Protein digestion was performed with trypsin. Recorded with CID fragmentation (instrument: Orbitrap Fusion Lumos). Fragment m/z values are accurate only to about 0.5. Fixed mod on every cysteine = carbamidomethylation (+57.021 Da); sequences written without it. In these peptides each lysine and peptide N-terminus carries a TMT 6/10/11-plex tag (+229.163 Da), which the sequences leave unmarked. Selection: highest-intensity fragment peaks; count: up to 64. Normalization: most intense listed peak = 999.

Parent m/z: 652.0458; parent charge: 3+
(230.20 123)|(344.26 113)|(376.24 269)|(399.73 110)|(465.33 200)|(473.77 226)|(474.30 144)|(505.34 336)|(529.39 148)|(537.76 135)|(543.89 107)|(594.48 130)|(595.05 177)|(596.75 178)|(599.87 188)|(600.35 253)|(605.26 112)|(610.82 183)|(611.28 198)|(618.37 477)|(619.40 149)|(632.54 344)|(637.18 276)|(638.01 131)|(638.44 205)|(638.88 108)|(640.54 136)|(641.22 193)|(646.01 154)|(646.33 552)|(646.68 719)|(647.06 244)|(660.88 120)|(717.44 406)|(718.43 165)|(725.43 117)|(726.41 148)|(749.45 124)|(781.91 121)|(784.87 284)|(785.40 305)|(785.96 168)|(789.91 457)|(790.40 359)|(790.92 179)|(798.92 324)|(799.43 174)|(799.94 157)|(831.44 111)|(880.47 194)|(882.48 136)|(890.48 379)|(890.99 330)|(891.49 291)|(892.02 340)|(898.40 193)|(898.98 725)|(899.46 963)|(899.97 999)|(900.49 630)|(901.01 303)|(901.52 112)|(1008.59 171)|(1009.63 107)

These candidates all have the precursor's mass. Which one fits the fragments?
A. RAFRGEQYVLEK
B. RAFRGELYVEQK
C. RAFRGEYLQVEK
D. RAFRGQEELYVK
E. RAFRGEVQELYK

Option A.

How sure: 0.99
Annotated peaks:
646.33 prec-H2O^3+
618.37 y3
789.91 b11^2+
717.44 y4
505.34 y2
785.40 y11^2+
376.24 y1
600.35 y3-H2O
473.77 b6^2+
880.47 y5
799.43 b5-H2O
1008.59 y6
718.43 y4 13C
537.76 b7^2+
749.45 y10^2+
725.43 b10^2+
1009.63 y6 13C